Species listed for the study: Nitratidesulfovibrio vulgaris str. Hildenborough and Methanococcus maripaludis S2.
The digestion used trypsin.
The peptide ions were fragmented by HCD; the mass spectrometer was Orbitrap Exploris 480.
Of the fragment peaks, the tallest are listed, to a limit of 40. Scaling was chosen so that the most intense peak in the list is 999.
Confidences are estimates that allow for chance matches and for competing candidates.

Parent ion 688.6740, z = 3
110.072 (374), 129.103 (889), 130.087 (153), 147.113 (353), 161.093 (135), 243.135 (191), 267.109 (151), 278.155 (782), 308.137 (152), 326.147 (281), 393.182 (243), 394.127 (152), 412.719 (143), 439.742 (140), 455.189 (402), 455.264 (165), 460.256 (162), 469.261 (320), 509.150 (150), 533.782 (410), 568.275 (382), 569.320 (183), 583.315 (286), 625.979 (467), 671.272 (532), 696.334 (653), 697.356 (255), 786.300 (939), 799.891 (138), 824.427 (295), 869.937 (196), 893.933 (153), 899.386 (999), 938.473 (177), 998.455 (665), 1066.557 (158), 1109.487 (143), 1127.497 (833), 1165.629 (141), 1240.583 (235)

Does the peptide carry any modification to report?
No modifications to list.

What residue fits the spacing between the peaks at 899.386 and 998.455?
The separation is 99.069, consistent with valine (V) at residue mass 99.068.

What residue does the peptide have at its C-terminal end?
Lysine (K).

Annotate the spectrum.
147.11 [y1 +K], 278.16 [y2 +M], 393.18 [y3 +D], 671.27 [y5 +YD], 786.30 [y6 +D], 899.39 [y7 +I], 998.46 [y8 +V], 1127.50 [y9 +E], 1240.58 [y10 +I], 869.94 [y14(2+)], 938.47 [y15(2+) +H], 625.98 [y15(3+)], 326.15 [b3 +TSH], 455.19 [b4 +E], 568.28 [b5 +L], 696.33 [b6 +Q], 824.43 [b7 +K], 412.72 [b7(2+)], 469.26 [b8(2+) +I], 1066.56 [b9 +E], 533.78 [b9(2+)], 1165.63 [b10 +V], 583.32 [b10(2+)], 893.93 [b15(2+)], 129.10 [y1-18], 130.09 [y1-17], 1109.49 [y9-18], 308.14 [b3-18], 460.26 [b8-18(2+)], 161.09 [a2], 243.14 [internal-EL], 267.11 [internal-HE], 394.13 [internal-DYD], 509.15 [internal-DYDD], 110.07 [imm H]

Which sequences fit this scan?
1) TSHELQKIEVIDYDDMK | 99%